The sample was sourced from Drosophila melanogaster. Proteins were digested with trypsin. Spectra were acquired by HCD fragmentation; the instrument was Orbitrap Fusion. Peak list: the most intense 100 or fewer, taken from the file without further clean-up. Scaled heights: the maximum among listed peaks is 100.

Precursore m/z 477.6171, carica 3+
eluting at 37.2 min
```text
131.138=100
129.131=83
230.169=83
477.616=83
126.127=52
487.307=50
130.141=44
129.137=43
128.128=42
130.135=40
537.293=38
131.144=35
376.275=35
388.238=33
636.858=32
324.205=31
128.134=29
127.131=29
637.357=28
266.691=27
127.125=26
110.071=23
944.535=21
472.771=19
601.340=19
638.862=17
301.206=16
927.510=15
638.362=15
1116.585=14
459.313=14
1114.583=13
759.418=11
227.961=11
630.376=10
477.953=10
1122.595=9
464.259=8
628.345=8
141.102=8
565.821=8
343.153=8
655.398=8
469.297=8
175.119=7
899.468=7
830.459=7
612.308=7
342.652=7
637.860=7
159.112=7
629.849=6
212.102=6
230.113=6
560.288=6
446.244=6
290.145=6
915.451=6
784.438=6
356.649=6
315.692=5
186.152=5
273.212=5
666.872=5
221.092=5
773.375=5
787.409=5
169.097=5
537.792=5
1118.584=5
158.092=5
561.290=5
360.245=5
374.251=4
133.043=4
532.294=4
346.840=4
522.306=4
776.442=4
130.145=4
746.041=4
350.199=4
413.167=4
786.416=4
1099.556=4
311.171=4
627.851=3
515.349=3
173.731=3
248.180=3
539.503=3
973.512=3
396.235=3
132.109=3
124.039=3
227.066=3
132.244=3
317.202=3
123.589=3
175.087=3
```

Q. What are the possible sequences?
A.
- [+229.1629]-ASVPAEDRK[+229.1629] (very high)

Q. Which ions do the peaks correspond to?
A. 376.275 is y1 +K[+229.1629] | 266.691 is y2 2+ +R | 324.205 is y3 2+ +D | 776.442 is y4 +E | 944.535 is y6 +PA | 472.771 is y6 2+ | 522.306 is y7 2+ +V | 565.821 is y8 2+ +S | 301.206 is b1 +[+229.1629]-A | 388.238 is b2 +S | 487.307 is b3 +V | 655.398 is b5 +PA | 784.438 is b6 +E | 899.468 is b7 +D | 515.349 is y2-NH3 | 630.376 is y3-NH3 | 315.692 is y3-NH3 2+ | 759.418 is y4-NH3 | 830.459 is y5-NH3 | 927.510 is y6-NH3 | 464.259 is y6-NH3 2+ | 469.297 is b3-H2O | 273.212 is a1 | 360.245 is a2 | 459.313 is a3 | 477.616 is precursor 3+ | 141.102 is int PA-CO | 169.097 is int PA | 413.167 is int PAED | 230.169 is tag ion | 126.127 is reporter ion | 127.125 is reporter ion | 127.131 is reporter ion | 128.128 is reporter ion | 128.134 is reporter ion | 129.131 is reporter ion | 129.137 is reporter ion | 130.135 is reporter ion | 130.141 is reporter ion | 130.145 is reporter ion | 131.138 is reporter ion | 131.144 is reporter ion | 477.953 is precursor 3+ isotope

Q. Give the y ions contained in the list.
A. y1, y2, y3, y4, y6, y7 and y8.

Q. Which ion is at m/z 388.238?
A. The annotation at m/z 388.238 is b2, which stands for the first 2 residues (AS), charge 1+.